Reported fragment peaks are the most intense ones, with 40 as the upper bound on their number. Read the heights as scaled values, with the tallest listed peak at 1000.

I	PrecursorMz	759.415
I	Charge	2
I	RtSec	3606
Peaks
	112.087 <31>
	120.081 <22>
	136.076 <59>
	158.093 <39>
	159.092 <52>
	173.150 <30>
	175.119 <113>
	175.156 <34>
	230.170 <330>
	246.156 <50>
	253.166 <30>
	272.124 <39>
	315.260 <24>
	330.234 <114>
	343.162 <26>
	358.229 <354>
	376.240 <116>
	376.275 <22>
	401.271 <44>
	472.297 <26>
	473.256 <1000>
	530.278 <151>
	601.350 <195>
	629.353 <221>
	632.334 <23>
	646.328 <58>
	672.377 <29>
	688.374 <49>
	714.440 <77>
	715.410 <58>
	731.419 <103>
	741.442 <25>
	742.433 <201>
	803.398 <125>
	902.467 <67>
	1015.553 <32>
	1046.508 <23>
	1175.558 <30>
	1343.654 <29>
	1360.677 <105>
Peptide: K[TMT6plex]EGGGERLSEAR
Reliability: 45%
Could also be: [TMT6plex]-KEGGGERLSEAR (prob. 35%)
The peaks do not settle the modification site.
Measured neutral mass: 1516.815 Da
Marked peaks (best match):
mz,ion
112.087,R-NH3 immonium
158.093,y1-NH3
175.119,y1
230.170,cleaved tag
246.156,y2
601.350,b4
731.419,y6

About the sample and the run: Species of origin: Homo sapiens. HEK293 cells transfected with myc-PMP22 variants; anti-myc co-IP from CHAPS lysates, chloroform/methanol precipitation, trypsin digestion, TMT 6-plex labelling; MudPIT LC-MS/MS on Q Exactive HF or Exploris 480, DDA HCD. The sample: strain: HEK293; material: cell lysate; treatment: anti-myc co-immunoprecipitation (PMP22 bait); extract: anti-myc immunoprecipitate; method: TMT 6-plex, MudPIT LC-MS/MS. The protein sample was treated with trypsin for digestion. Note that fragmentation was by HCD.